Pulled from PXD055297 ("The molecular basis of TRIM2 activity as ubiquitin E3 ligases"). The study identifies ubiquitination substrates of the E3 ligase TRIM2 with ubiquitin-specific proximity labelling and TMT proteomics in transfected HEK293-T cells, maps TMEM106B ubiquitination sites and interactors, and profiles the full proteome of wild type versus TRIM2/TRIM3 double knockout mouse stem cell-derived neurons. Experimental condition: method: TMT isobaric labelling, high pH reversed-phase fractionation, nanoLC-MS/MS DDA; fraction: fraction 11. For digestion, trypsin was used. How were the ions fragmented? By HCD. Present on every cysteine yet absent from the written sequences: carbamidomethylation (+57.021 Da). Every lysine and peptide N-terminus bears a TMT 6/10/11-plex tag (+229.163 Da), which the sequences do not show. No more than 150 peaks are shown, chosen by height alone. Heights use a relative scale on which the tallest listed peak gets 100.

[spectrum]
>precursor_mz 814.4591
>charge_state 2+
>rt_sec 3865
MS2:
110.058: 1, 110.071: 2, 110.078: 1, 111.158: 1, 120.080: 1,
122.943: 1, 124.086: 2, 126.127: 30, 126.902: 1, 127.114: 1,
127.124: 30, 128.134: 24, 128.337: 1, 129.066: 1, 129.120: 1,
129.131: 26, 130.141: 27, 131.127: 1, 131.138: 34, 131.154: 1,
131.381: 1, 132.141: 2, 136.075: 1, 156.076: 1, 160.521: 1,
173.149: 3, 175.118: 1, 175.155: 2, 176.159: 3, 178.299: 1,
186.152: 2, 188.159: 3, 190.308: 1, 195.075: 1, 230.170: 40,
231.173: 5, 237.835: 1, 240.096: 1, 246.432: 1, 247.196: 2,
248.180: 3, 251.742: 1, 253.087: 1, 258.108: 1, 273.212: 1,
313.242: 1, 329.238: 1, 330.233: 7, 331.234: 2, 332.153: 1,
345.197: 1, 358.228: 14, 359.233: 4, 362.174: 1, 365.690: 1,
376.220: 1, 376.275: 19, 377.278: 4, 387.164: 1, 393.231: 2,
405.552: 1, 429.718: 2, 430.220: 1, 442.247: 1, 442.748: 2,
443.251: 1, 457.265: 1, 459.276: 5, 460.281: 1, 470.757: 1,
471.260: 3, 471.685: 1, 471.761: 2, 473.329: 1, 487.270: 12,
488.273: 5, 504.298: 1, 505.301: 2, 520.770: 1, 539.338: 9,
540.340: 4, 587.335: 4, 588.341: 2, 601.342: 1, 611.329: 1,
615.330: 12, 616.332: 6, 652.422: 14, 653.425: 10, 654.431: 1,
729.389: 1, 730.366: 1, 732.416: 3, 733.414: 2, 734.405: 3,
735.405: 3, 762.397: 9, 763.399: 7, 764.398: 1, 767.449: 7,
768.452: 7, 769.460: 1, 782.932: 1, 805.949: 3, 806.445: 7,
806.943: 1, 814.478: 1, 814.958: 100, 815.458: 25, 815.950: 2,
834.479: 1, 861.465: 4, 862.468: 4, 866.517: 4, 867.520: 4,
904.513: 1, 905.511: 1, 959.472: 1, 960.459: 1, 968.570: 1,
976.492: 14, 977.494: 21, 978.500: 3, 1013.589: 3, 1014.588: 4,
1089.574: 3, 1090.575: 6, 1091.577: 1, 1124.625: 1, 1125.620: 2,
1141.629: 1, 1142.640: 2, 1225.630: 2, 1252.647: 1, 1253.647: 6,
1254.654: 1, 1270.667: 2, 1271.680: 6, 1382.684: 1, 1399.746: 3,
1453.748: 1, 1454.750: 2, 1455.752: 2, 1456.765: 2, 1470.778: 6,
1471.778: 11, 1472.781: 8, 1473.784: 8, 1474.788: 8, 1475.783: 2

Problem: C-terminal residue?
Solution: K = lysine.

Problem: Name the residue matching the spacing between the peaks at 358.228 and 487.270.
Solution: A residue mass of 129.043, that of glutamate (E), matches the observed gap of 129.042.

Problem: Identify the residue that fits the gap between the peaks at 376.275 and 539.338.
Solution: gap=163.063; residue=tyrosine (Y); residue mass=163.063

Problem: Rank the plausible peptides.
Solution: QEQFVDLYK
Chance of being right: 0.99

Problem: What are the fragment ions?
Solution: 230.17 is intact tag, 131.14 is reporter, 126.13 is reporter, 127.12 is reporter, 130.14 is reporter, 129.13 is reporter, 128.13 is reporter, 376.28 is y1, 652.42 is y3, 976.49 is b6, 358.23 is b1, 487.27 is b2, 615.33 is b3, 653.43 is y3 13C, 762.40 is b4, 539.34 is y2, 763.40 is b4 13C, 330.23 is a1, 767.45 is y4, 616.33 is b3 13C, 488.27 is b2 13C, 459.28 is a2, 231.17 is intact tag 13C, 377.28 is y1 13C, 866.52 is y5, 861.47 is b5, 862.47 is b5 13C, 540.34 is y2 13C, 867.52 is y5 13C, 359.23 is b1 13C, 587.34 is a3, 734.41 is a4, 735.41 is a4 13C, 805.95 is parent-NH3++, 1089.57 is b7, 1013.59 is y6, 132.14 is reporter 13C, 588.34 is a3 13C, 331.23 is a1 13C, 959.47 is b6-NH3, 120.08 is Imm-F, 1124.63 is y7-NH3, 258.11 is int. EQ, 460.28 is a2 13C, 136.08 is Imm-Y, 654.43 is y3 13C2, 764.40 is b4 13C2, 1252.65 is b8, 240.10 is int. EQ-H2O